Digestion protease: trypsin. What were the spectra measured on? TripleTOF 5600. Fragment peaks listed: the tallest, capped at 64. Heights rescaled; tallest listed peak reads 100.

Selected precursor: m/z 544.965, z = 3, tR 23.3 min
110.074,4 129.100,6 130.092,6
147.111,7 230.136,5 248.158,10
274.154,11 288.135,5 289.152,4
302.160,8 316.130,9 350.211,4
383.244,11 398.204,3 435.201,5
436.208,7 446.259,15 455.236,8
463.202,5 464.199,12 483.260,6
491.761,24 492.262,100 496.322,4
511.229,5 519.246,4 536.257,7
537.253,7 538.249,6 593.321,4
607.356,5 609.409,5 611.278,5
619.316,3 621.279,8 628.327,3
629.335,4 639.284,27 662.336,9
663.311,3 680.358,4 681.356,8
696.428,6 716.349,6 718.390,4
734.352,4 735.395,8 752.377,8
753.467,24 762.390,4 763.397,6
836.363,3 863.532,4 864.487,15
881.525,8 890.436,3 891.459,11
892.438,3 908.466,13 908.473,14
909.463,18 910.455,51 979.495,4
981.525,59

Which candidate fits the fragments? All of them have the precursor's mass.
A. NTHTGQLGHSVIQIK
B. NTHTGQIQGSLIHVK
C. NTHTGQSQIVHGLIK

Selected: B, NTHTGQIQGSLIHVK. Matching b and y ions: 5 for A, 10 for B and 3 for C.

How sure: 0.99
Assignments:
* 147.11 = y1
* 383.24 = y3
* 496.32 = y4
* 609.41 = y5
* 696.43 = y6
* 753.47 = y7
* 881.53 = y8
* 511.23 = b5
* 639.28 = b6
* 752.38 = b7
* 864.49 = y8-NH3
* 621.28 = b6-H2O
* 734.35 = b7-H2O